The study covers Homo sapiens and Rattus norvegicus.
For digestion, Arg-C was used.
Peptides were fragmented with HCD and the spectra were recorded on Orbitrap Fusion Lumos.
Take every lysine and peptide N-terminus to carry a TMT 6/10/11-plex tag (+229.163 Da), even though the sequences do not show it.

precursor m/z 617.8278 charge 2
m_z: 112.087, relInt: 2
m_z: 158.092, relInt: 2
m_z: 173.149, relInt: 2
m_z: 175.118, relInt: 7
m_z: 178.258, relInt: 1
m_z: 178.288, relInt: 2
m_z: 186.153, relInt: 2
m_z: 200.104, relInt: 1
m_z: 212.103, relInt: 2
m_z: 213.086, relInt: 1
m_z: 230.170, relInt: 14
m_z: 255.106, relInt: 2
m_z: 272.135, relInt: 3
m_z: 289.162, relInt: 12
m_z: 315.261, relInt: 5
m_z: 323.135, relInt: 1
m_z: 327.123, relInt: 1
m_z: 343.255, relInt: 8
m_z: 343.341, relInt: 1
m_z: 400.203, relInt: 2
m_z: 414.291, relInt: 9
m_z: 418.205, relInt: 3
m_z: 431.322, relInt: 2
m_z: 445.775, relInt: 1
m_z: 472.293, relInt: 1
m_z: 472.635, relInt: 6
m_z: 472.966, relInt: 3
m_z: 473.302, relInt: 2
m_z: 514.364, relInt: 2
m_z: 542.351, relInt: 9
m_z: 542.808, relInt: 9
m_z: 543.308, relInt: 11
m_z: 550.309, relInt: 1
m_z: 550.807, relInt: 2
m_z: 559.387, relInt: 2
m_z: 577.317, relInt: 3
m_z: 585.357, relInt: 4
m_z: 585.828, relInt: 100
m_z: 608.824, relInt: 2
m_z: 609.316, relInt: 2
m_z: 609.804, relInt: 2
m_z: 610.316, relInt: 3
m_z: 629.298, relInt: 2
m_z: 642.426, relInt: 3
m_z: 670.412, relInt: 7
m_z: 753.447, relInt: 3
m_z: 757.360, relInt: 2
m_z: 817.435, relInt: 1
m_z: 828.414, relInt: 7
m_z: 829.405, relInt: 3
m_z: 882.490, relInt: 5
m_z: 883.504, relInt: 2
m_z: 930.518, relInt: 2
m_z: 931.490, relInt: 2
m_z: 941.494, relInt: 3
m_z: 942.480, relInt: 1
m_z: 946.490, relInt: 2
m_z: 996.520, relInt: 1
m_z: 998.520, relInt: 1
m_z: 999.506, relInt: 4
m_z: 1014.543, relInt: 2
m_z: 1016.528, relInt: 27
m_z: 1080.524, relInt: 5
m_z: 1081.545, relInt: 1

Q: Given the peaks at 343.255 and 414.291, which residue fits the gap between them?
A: The observed gap, 71.036, agrees with the residue mass of alanine (A), 71.037.

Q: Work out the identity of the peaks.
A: y1+ +R at 175.118, y2+ +N at 289.162, y3+ +E at 418.205, b1+ +L at 343.255, b2+ +A at 414.291, b3+ +Q at 542.351, b4+ +Q at 670.412, b6+ +M(ox)E at 946.490, y1-NH3+ at 158.092, y2-NH3+ at 272.135, y5-CH4SO+ at 629.298, y6-CH4SO+ at 757.360, b5-CH4SO+ at 753.447, b6-CH4SO+ at 882.490, a1+ at 315.261, precursor-CH4SO++ at 585.828, precursor-H2O++ at 608.824, precursor-NH3++ at 609.316, imm. R-NH3 at 112.087, intact tag at 230.170

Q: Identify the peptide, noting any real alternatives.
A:
#1 LAQQM(ox)ENR (0.99)

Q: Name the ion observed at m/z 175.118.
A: The peak at m/z 175.118 is y1+: the last residue (R), charge 1+.

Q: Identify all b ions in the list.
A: b1, b2, b3, b4 and b6.

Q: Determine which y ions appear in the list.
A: y1, y2 and y3.

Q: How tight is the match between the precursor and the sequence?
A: Theoretical m/z 617.8242; mass error +5.8 ppm.